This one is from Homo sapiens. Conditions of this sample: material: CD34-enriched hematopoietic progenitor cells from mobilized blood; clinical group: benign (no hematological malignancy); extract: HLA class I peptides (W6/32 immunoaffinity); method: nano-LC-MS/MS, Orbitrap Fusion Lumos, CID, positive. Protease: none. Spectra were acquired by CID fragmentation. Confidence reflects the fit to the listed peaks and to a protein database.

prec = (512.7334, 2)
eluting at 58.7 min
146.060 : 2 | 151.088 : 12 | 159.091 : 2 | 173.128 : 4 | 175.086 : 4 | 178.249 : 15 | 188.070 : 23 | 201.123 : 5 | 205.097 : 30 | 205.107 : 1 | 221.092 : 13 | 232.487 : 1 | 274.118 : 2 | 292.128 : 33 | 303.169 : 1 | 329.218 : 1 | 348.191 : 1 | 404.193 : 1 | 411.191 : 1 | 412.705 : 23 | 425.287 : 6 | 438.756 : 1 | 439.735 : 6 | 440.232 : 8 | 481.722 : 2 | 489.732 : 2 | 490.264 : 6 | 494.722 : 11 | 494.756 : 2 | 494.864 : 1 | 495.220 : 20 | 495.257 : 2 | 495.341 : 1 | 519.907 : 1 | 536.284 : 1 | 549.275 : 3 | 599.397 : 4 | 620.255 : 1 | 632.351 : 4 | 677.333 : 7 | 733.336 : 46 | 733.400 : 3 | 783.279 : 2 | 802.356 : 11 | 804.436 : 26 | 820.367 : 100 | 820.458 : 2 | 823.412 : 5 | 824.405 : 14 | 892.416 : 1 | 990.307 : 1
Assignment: FSGGRNNSW 0.90
PTMs: none
Mass error: +0.0 ppm
Explained intensity: 47%
Cleavages seen: 3 of 8
Protein match: Uncharacterized protein CXorf58 (CXorf58, Q96LI9)
Organism: Homo sapiens
Neutral mass: 1023.452 Da
Peak labels:
  205.097 y_1
  292.128 b_3
  733.336 b_7
  820.367 b_8
  274.118 b_3-H2O
  802.356 b_8-H2O
  159.091 imm W